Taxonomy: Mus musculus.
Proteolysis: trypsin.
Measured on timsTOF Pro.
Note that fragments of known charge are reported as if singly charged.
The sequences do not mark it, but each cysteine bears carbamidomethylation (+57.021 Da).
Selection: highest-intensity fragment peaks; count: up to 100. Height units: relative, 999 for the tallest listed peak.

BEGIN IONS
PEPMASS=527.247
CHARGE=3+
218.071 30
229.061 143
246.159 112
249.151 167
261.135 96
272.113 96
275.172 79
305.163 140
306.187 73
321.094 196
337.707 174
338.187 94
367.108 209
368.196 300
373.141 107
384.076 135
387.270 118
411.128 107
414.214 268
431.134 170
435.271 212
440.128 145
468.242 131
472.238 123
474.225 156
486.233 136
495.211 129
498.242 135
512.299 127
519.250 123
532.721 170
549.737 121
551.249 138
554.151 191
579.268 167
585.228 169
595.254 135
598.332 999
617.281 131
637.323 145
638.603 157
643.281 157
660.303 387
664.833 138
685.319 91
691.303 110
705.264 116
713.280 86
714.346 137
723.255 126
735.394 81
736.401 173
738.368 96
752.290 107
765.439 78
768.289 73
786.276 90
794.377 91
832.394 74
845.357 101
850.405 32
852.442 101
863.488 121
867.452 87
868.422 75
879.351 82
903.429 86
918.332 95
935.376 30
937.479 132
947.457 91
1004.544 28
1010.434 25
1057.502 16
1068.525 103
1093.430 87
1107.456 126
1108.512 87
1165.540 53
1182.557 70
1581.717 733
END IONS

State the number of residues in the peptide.
12 amino acid residues.

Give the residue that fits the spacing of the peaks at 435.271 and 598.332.
The difference is 163.061, which corresponds to tyrosine (Y), residue mass 163.063.

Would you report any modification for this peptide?
Yes, the peptide is modified: oxidation on M1.

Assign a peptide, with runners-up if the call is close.
#1 M(ox)IHNMAMHYLFR: 99%

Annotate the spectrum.
y2-NH3+: 305.16
y5++: 368.20
int. HYL: 414.21
y3+: 435.27
b4-NH3+: 495.21
b5-CH4SO+: 579.27
y4+: 598.33
b5+: 643.28
y10++: 660.30
y5+: 735.39
b7+: 845.36
y7+: 937.48
y8+: 1068.53
y9-NH3+: 1165.54
y9+: 1182.56

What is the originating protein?
Alpha-1-antitrypsin 1-6 (Serpina1f, Q9DCQ7), residues 238 to 249.

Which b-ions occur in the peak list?
b5 and b7.